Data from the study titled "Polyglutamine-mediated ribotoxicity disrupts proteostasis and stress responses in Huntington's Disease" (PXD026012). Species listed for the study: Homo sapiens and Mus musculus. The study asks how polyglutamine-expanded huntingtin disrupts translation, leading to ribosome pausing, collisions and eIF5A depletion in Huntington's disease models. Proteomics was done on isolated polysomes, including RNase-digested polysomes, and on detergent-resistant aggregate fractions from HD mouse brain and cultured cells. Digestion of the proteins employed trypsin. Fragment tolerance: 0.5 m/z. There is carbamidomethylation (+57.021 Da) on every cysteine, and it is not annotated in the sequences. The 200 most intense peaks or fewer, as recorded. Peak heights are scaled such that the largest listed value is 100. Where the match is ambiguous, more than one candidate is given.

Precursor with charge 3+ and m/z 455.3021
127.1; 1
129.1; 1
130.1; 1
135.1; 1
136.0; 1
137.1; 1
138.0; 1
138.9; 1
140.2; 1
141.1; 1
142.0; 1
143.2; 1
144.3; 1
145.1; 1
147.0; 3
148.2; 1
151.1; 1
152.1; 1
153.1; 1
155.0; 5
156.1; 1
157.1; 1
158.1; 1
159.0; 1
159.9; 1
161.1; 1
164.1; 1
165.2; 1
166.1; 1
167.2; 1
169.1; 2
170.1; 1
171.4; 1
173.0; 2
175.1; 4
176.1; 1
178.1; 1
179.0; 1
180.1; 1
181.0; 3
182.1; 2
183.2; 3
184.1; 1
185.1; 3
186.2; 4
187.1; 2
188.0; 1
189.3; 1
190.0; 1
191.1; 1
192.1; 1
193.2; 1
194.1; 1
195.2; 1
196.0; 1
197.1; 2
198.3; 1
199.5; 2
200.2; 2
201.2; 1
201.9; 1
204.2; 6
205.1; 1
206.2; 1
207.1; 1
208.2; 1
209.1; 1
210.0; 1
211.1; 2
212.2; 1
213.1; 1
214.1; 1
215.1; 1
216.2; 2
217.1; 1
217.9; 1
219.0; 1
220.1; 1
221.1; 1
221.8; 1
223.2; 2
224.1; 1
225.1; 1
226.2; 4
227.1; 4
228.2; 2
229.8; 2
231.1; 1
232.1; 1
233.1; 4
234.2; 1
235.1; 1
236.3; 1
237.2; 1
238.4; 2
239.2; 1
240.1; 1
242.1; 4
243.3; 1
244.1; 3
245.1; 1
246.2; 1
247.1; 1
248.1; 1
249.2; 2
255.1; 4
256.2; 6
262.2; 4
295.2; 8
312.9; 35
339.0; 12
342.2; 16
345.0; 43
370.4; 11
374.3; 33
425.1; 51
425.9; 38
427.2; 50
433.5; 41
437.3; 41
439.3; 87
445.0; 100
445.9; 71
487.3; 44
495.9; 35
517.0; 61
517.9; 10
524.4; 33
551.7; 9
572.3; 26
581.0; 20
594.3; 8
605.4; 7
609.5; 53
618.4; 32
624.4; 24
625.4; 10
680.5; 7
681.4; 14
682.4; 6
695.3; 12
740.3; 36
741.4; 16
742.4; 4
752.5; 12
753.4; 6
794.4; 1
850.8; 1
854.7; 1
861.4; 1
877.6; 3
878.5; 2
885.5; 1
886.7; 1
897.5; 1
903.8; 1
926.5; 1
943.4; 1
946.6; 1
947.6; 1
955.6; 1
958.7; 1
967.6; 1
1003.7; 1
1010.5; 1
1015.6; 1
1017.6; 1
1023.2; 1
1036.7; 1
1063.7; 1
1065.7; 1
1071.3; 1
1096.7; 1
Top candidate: LLAPARRVLQVK (confidence 0.95)
Mods: none; Elemental formula: C62H114N20O14; Monoisotopic mass: 1362.8823 Da; Matched intensity: 21%; Cleavages seen: 3 of 11; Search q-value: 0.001; Protein: Hydroxymethylglutaryl-CoA synthase, mitochondrial (Hmgcs2, P54869)
Assignments:
147.0 y1
244.1 y4²⁺
374.3 y3
439.3 b8²⁺
487.3 y4
495.9 b9²⁺
605.4 b6-NH3
609.5 b11²⁺
877.6 b8
878.5 b8 iso1